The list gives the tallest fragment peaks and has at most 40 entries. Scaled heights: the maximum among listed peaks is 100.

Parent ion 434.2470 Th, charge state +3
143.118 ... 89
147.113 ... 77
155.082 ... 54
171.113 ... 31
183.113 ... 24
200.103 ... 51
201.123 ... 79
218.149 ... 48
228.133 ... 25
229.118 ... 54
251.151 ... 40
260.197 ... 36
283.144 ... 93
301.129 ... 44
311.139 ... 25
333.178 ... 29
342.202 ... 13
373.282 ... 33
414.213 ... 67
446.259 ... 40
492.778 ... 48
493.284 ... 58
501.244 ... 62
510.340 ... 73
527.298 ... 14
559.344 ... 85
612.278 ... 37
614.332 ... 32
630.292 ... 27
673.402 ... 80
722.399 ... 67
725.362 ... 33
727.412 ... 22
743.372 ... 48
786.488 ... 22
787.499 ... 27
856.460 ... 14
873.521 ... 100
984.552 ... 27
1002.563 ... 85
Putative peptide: AGAVESLYHILK
Confidence: 0.99
Modified residues: none
Chemical formula: C60H97N15O17
Monoisotopic mass: 1299.7187 Da
Precursor mass error: +0.4 ppm
Bond coverage: 9 of 11
Protein: tRNA-specific adenosine deaminase (tadA, Q6MR63)
Organism: Bdellovibrio bacteriovorus
Precursor neutral mass: 1299.719 Da
Order not fixed by the main ion series: A1-A3
Annotation:
y1	147.11
b3	200.10
GAV internal	228.13
y2	260.20
y3	373.28
LYH internal	414.21
y8-18(2+)	492.78
y8-18(2+) M+1	493.28
SLYH internal	501.24
y4	510.34
LYHI internal	527.30
y5	673.40
y6	786.49
y7	873.52
y8-18	984.55
y8	1002.56

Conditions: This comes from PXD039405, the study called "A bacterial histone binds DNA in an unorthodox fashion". Recorded for this sample: organism: Bdellovibrio bacteriovorus; material: cells; extract: whole cell extract; method: Q Exactive, HCD, 120 min gradient. Peptides were generated by digestion with trypsin. Ions fragmented via HCD.